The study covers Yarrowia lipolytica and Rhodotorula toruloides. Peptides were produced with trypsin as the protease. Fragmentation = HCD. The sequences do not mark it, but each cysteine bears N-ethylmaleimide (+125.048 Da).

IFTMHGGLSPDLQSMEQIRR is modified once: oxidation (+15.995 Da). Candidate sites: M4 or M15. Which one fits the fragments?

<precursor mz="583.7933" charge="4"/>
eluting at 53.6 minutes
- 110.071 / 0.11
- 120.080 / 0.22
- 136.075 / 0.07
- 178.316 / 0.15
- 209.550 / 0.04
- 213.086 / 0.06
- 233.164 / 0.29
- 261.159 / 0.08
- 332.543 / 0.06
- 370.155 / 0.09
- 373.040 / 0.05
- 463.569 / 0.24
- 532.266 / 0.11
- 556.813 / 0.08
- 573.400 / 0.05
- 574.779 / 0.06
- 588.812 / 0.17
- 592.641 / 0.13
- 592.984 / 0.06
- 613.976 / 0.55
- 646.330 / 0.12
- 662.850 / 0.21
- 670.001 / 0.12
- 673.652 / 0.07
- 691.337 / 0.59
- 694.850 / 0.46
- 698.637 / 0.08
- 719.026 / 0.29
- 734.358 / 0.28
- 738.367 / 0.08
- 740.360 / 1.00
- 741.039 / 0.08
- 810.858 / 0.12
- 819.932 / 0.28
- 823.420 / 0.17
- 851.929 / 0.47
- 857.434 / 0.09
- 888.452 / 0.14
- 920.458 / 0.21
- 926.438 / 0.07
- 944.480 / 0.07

The signal assigned to y16+++ at 613.976, y11++ at 694.850 and y15++ at 851.929 is compatible with M15 and not with M4. The modification is assigned to M15: IFTMHGGLSPDLQSM(+15.99)EQIRR.

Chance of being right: 99%
Peaks accounted for: 532.266 = y8++ | 588.812 = y9++ | 646.330 = y10++ | 694.850 = y11++ | 463.569 = y11+++ | 738.367 = y12++ | 823.420 = y14++ | 851.929 = y15++ | 920.458 = y16++ | 613.976 = y16+++ | 691.337 = y18+++ | 740.360 = y19+++ | 261.159 = b2 | 857.434 = b8 | 556.813 = y9-CH4SO++ | 662.850 = y11-CH4SO++ | 819.932 = y15-CH4SO++ | 233.164 = a2 | 213.086 = internal-PD | 370.155 = internal-TMH | 110.071 = immonium H | 120.080 = immonium F